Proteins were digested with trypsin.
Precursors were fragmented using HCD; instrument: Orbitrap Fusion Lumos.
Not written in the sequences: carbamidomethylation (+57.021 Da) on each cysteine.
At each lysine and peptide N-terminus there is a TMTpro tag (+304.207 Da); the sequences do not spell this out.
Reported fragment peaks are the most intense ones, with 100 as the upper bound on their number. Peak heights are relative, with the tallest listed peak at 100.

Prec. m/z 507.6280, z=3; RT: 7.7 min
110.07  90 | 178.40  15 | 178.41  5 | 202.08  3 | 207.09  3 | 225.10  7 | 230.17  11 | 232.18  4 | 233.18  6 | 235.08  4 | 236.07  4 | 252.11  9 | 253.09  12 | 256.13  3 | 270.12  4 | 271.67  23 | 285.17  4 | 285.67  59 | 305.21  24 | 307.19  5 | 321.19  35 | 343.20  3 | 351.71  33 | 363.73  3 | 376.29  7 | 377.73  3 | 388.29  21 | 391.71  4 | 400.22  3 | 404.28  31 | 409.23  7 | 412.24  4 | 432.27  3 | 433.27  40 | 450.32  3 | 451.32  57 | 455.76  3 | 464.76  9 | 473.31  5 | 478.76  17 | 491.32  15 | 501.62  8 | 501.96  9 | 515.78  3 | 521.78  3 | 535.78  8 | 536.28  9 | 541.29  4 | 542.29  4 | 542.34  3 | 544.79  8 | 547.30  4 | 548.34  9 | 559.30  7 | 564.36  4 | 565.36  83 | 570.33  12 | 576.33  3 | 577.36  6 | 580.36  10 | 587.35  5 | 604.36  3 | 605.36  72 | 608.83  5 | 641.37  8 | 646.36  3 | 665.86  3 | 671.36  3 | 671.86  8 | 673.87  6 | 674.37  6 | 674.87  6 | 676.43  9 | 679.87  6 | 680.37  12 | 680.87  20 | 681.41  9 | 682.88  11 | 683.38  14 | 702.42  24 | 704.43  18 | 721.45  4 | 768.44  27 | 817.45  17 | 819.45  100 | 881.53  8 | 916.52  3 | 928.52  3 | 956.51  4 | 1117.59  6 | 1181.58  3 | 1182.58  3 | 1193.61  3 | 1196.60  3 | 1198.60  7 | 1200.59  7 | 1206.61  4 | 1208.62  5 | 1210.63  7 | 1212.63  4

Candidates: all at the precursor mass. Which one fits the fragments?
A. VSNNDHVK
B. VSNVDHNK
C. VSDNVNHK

B = VSNVDHNK.

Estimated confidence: 0.99
Peak labels: 451.32 [y1]; 565.36 [y2]; 702.42 [y3]; 351.71 [y3++]; 817.45 [y4]; 409.23 [y4++]; 916.52 [y5]; 515.78 [y6++]; 1117.59 [y7]; 559.30 [y7++]; 404.28 [b1]; 491.32 [b2]; 605.36 [b3]; 704.43 [b4]; 819.45 [b5]; 956.51 [b6]; 478.76 [b6++]; 535.78 [b7++]; 548.34 [y2-NH3]; 343.20 [y3-NH3++]; 400.22 [y4-H2O++]; 473.31 [b2-H2O]; 587.35 [b3-H2O]; 376.29 [a1]; 577.36 [a3]; 676.43 [a4]; 928.52 [a6]; 501.62 [p-H2O+++]; 501.96 [p-NH3+++]; 202.08 [int SN]; 225.10 [int DH-CO]; 252.11 [int HN]; 253.09 [int DH]; 110.07 [H immonium]; 305.21 [whole tag]